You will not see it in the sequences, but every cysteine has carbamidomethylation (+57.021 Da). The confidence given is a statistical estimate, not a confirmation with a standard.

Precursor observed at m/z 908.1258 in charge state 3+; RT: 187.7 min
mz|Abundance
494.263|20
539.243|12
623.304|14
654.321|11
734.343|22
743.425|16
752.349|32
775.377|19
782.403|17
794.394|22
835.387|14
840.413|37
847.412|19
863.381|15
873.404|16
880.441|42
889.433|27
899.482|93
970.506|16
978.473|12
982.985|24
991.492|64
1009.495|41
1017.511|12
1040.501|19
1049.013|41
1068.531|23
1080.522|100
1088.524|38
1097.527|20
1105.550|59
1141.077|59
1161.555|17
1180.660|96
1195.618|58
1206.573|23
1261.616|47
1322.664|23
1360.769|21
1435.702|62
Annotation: 1080.522 -> y9 | 991.492 -> y16++ | 1435.702 -> y12 | 1105.550 -> y18++ | 1141.077 -> y19++ | 880.441 -> y7 | 1049.013 -> y17++ | 1009.495 -> y8 | 752.349 -> y6 | 982.985 -> y16-NH3++ | 734.343 -> y6-H2O | 494.263 -> y4 | 1040.501 -> y17-NH3++ | 782.403 -> y13++ | 623.304 -> y5
Suggested sequence: AIQEALDW[Trp->Kynurenin]LDKNQLAEKEEFEAK
Confidence: probable, 85%
Could also be: nothing close
PTMs: oxidation to kynurenine on W8 | Formula: C120H188N30O42 | Calculated monoisotopic mass: 2721.3497 Da | Precursor error: +2.1 ppm | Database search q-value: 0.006 | Taxon: Toxoplasma gondii | Precursor neutral mass: 2721.356 Da

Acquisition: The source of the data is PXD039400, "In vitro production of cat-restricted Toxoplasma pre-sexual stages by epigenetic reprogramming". The study's record names Homo sapiens and Toxoplasma gondii RH. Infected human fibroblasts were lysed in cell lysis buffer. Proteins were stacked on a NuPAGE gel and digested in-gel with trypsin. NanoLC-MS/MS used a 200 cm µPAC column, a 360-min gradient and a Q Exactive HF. Recorded for this sample: strain: RH AP2XII-1 mAID / AP2XI-2 mAID; material: infected human foreskin fibroblast cells; genotype: AP2XII-1 and AP2XI-2 conditional double knockdown (auxin-inducible degron); treatment: indole-3-acetic acid (AP2 depletion); time: 48 h; medium: DMEM with 10% fetal bovine serum. Digestion was done with trypsin. Which instrument? Q Exactive HF.